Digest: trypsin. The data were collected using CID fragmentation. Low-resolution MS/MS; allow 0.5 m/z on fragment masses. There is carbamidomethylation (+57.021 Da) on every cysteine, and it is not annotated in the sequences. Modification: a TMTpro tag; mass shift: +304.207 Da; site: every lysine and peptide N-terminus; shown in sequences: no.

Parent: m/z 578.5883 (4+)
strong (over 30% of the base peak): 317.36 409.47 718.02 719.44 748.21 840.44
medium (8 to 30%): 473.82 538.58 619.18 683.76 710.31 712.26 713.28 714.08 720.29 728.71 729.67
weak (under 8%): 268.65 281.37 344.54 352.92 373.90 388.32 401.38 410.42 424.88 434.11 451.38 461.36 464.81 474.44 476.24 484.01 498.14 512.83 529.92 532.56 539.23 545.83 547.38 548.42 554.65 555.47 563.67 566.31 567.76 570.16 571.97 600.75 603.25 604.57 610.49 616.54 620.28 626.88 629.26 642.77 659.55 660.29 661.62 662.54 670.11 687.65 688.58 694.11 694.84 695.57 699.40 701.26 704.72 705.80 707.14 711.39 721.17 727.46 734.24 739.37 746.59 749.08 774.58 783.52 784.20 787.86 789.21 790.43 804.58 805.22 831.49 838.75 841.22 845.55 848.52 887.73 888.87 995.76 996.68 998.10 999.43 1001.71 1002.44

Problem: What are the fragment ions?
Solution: y(11)(2+) = 840.44; b(3)(2+) = 317.36; y(4)(2+) = 409.47; b(10)(2+) = 748.21; b(9)(2+) = 683.76; b(8)(2+) = 619.18; y(9)(3+) or y(5)(2+) = 473.82; y(6)(2+) = 538.58; b(13)(3+) = 713.28; y(9)(2+) = 710.31; b(11)(2+) = 804.58; y(8)(2+) = 659.55; y(10)(2+) = 783.52

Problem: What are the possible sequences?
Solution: RGDIFTLEEELPKR (0.99)